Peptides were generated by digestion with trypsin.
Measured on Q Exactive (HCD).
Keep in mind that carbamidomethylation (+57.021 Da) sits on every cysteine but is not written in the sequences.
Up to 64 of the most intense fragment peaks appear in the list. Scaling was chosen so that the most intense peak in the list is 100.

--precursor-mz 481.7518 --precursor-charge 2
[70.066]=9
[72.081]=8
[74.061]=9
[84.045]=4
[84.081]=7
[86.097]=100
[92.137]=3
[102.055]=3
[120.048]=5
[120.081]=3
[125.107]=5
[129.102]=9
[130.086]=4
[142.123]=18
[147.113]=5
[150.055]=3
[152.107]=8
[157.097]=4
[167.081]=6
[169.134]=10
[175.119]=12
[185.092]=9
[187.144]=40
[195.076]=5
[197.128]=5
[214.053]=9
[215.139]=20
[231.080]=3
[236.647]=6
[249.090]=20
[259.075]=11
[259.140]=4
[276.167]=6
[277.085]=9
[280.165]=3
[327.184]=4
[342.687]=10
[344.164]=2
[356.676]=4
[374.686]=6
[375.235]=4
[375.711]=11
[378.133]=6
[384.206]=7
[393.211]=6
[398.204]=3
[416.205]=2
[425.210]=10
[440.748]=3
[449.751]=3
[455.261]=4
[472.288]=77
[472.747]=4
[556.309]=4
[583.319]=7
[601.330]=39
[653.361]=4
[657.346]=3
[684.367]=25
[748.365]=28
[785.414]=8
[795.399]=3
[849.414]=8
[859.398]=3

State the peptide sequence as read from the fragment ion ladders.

The precursor is at m/z 481.7518, its charge is 2+, and its neutral mass is 961.489 Da.

Reading the y ions from the C-terminus, with water plus a proton (19.018) as the start:
y1 175.119: +156.101 = R
y2 276.167: +101.048 = T
y3 375.235: +99.068 = V
y4 472.288: +97.053 = P
y5 601.330: +129.042 = E
y6 748.365: +147.035 = M(+15.99)
y7 849.414: +101.049 = T
Spacing between the final y ion and MH+: 113.08 = L/I

The peptide that matches is LTM[Oxidation]EPVTR, with a calculated mass of 961.490 Da. The mass differences alone cannot distinguish L from I.

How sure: 0.99
Peak annotations: 70.066 = P immonium; 72.081 = V immonium; 74.061 = T immonium; 84.045 = E-H2O immonium; 86.097 = L/I immonium; 102.055 = E immonium; 175.119 = y1; 187.144 = a2; 197.128 = b2-H2O; 215.139 = b2; 231.080 = int TM[Oxidation]-H2O; 236.647 = y4++; 249.090 = int TM[Oxidation]; 259.075 = int M[Oxidation]E-H2O; 259.140 = y2-NH3; 276.167 = y2; 277.085 = int M[Oxidation]E; 342.687 = y6-CH4SO++; 344.164 = b3-H2O; 374.686 = y6++; 375.235 = y3; 378.133 = int TM[Oxidation]E; 393.211 = y7-CH4SO++; 416.205 = y7-H2O++; 425.210 = y7++; 449.751 = precursor-CH4SO++; 455.261 = y4-NH3; 472.288 = y4; 472.747 = precursor-H2O++; 583.319 = y5-H2O; 601.330 = y5; 684.367 = y6-CH4SO; 748.365 = y6; 785.414 = y7-CH4SO; 849.414 = y7